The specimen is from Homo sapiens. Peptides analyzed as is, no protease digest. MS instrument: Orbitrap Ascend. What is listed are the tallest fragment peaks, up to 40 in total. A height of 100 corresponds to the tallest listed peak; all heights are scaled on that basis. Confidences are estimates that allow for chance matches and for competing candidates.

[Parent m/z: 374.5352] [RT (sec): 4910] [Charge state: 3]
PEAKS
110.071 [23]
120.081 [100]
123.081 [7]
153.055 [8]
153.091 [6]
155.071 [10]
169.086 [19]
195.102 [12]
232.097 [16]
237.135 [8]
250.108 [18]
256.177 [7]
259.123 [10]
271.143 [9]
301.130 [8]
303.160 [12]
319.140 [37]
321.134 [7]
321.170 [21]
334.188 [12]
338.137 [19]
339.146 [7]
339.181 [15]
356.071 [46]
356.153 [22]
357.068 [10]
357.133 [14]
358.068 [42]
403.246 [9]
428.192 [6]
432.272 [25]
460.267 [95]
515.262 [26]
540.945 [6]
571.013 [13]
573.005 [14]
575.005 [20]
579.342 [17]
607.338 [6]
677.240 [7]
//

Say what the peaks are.
mz,ion
319.140,y2 +HY
515.262,y4 +PV
256.177,b2 +RV
403.246,b3 +F
460.267,b4 +G
607.338,b5 +F
301.130,y2-H2O
120.081,b2-NH3^2
432.272,a4
579.342,a5
334.188,internal PVH
110.071,immonium H

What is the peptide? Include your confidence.
RVFGFPVHY
Estimated probability: 0.99
Not ruled out: none